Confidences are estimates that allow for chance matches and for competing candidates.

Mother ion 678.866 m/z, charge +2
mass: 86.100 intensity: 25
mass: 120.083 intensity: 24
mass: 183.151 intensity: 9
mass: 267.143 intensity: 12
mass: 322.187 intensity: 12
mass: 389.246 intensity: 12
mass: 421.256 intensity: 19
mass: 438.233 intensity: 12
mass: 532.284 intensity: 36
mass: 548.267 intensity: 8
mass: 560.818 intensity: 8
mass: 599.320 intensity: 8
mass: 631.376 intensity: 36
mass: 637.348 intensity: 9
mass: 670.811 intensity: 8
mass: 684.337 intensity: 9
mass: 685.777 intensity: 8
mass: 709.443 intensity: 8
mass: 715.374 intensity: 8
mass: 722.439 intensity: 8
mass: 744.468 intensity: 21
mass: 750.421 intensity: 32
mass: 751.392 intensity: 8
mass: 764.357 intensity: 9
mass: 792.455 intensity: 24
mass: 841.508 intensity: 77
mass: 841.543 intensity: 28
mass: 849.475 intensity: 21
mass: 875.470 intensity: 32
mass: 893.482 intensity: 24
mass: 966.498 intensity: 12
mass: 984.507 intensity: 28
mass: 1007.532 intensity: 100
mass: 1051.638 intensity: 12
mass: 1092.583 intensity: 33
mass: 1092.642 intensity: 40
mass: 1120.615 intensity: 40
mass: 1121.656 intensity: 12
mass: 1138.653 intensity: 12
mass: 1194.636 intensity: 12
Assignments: 532.284 is b4; 792.455 is b6; 893.482 is b7; 1007.532 is b8; 1120.615 is b9; 560.818 is b9²⁺; 548.267 is y5-NH3; 875.470 is b7-H2O; 120.083 is imm F
Best match: RFLDFITNIFA
Match probability: 0.99
Modifications: none
Chemical formula: C66H97N15O16
Calculated monoisotopic mass: 1355.7238 Da
Explained intensity: 35%
Bonds covered: 5 of 10
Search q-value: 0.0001
Source protein: Phosphatidylinositol 5-phosphate 4-kinase type-2 gamma (PIP4K2C, Q8TBX8)
Location: 411-421
Measured neutral mass: 1355.717 Da
Stretches of unproven order: R1-D4, F5-I6, F10-A11

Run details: The sample is from Homo sapiens. Tryptic digest of 4 µg cell lysate injected directly onto a 2 m, 100 µm i.d. monolithic silica C18 capillary column; 8 h gradient at 500 nL/min; TripleTOF 5600; triplicate measurements. Experimental condition: strain: induced pluripotent stem cell line 606A1, passage 46; material: cell lysate. Protein cleavage by trypsin. What were the spectra measured on? TripleTOF 5600.